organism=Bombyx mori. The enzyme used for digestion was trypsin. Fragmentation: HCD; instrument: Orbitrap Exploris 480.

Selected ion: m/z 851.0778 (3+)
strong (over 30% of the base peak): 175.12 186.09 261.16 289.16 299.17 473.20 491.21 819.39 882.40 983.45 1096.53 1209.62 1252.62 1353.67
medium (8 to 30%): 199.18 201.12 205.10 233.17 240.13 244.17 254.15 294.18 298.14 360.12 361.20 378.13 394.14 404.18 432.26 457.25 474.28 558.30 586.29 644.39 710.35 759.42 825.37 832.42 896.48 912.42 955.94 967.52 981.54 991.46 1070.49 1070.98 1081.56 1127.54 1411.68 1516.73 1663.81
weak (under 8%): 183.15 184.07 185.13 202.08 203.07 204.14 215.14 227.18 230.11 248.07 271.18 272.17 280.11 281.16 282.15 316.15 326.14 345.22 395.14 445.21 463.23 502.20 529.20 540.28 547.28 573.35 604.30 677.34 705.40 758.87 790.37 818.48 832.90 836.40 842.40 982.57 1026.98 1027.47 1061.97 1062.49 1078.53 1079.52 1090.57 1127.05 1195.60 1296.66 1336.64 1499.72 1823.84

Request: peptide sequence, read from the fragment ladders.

The precursor has m/z 851.0778 and charge 3+, which gives a neutral mass of 2550.212 Da.

The y ladder begins at 19.018 (water plus a proton) and is read from the C-terminus:
y1 175.12: +156.10 = R
y2 361.20: +186.08 = W
y3 474.28: +113.08 = L/I
y4 573.35: +99.07 = V
y5 644.39: +71.04 = A
y6 759.42: +115.03 = D
y7 896.48: +137.06 = H
y8 967.52: +71.04 = A
y9 1081.56: +114.04 = N
y10 1195.60: +114.04 = N
y11 1252.62: +57.02 = G
y12 1353.67: +101.05 = T
y13 1516.73: +163.06 = Y
y14 1663.81: +147.08 = F
y15 1823.84: +160.03 = C(+57.02)
MH+ minus the last y ion: 727.38 = a gap of unknown composition

The b-ion series, read from the N-terminus, with a start of 1.007 (one proton):
b2 186.09: +185.08 = possibly A + N, or G + Q
b3 299.17: +113.08 = L/I

Across the two ladders, b 299.17 to the complement of y 1823.84: 429.22 = a gap of unknown composition

The steps fix <gap 185.08>L<gap 429.22>C[Carbamidomethyl]FYTGNNAHDAVLWR, where a mass stands for residues that they leave open. L stands for leucine or isoleucine, which have the same mass.

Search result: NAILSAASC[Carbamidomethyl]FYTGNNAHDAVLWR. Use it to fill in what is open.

185.08 = NA (calculated 185.080)
429.22 = LSAAS (calculated 429.222)
The peptide's calculated mass is 2550.207 Da.

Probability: 99%
Interpreted peaks: 175.12 = y1+ | 186.09 = b2+ | 230.11 = int. SAA | 271.18 = a3+ | 281.16 = b3-H2O+ | 282.15 = b3-NH3+ | 299.17 = b3+ | 361.20 = y2+ | 395.14 = int. SC[Carbamidomethyl]F | 474.28 = y3+ | 573.35 = y4+ | 644.39 = y5+ | 677.34 = y12++ | 758.87 = y13++ | 759.42 = y6+ | 896.48 = y7+ | 912.42 = y15++ | 955.94 = y16++ | 967.52 = y8+ | 991.46 = y17++ | 1026.98 = y18++ | 1027.47 = y18++ M+1 | 1061.97 = y19-NH3++ | 1070.49 = y19++ | 1081.56 = y9+ | 1195.60 = y10+ | 1252.62 = y11+ | 1336.64 = y12-NH3+ | 1353.67 = y12+ | 1499.72 = y13-NH3+ | 1516.73 = y13+ | 1663.81 = y14+ | 1823.84 = y15+